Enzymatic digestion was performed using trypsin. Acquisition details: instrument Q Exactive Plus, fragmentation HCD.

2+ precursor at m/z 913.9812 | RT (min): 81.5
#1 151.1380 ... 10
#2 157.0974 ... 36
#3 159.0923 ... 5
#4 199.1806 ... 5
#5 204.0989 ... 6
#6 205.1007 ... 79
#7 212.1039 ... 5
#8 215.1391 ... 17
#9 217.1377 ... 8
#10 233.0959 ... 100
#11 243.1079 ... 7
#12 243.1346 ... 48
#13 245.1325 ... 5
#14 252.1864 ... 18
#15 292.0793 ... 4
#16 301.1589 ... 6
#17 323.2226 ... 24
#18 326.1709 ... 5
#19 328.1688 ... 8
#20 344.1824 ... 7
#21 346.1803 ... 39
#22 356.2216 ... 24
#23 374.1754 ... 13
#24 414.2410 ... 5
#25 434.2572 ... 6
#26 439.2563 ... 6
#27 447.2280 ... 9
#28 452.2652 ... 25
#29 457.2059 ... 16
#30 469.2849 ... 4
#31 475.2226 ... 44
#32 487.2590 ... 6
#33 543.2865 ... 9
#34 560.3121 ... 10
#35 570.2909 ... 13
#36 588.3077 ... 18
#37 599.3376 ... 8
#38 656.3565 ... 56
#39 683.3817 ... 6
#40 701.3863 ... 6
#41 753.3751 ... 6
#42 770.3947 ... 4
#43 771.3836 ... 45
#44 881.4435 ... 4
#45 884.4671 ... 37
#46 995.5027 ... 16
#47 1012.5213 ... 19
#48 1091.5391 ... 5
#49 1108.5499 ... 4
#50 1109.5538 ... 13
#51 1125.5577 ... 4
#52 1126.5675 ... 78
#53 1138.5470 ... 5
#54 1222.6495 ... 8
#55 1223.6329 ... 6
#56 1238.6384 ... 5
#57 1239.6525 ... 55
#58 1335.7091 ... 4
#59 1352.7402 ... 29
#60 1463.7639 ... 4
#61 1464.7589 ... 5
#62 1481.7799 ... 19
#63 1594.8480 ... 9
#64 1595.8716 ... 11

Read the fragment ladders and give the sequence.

For precursor m/z 913.9812 and charge 2+: neutral mass 1825.948 Da.

The y ions, taken from the C-terminus, build up from water plus a proton (19.018):
y1 151.1380: +132.1202 = K(+4.03)
y2 252.1864: +101.0484 = T
y3 323.2226: +71.0362 = A
y4 452.2652: +129.0426 = E
y5 599.3376: +147.0724 = F
y6 656.3565: +57.0189 = G
y7 771.3836: +115.0271 = D
y8 884.4671: +113.0835 = L/I
y9 1012.5213: +128.0542 = Q
y10 1126.5675: +114.0462 = N
y11 1239.6525: +113.0850 = L/I
y12 1352.7402: +113.0877 = L/I
y13 1481.7799: +129.0397 = E
Remaining mass between the last y ion and MH+: 345.18 = residues not identified by this step

b series | from N-terminus | start H+ (1.007):
b2 233.0959: +232.0886 = a gap consistent with M + T
b3 346.1803: +113.0844 = L/I
b4 475.2226: +129.0423 = E
b5 588.3077: +113.0851 = L/I
b6 701.3863: +113.0786 = L/I

Together the steps give <232.0886>LELLNQLDGFEATK(+4.03), with each open stretch written as its mass. Any L could be I.

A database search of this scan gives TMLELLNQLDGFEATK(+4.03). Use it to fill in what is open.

TM weighs 232.088, for the gap of 232.0886.
The peptide's calculated mass is 1825.943 Da.

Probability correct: 99%
Ions assigned:
- y(1), 151.1380
- a(2), 205.1007
- internal LE-CO, 215.1391
- internal ML-CO, 217.1377
- b(2), 233.0959
- internal NQ, 243.1079
- internal LE, 243.1346
- internal ML, 245.1325
- y(2), 252.1864
- y(3), 323.2226
- b(3)-H2O, 328.1688
- b(3), 346.1803
- internal MLE, 374.1754
- y(4)-H2O, 434.2572
- a(4), 447.2280
- y(4), 452.2652
- b(4), 475.2226
- internal MLEL, 487.2590
- a(5), 560.3121
- b(5)-H2O, 570.2909
- b(5), 588.3077
- y(5), 599.3376
- y(6), 656.3565
- b(6)-H2O, 683.3817
- b(6), 701.3863
- y(7)-H2O, 753.3751
- y(7), 771.3836
- y(8), 884.4671
- y(9)-NH3, 995.5027
- y(9), 1012.5213
- y(10)-H2O, 1108.5499
- y(10), 1126.5675
- y(11), 1239.6525
- y(12)-NH3, 1335.7091
- y(12), 1352.7402
- y(13)-H2O, 1463.7639
- y(13)-NH3, 1464.7589
- y(13), 1481.7799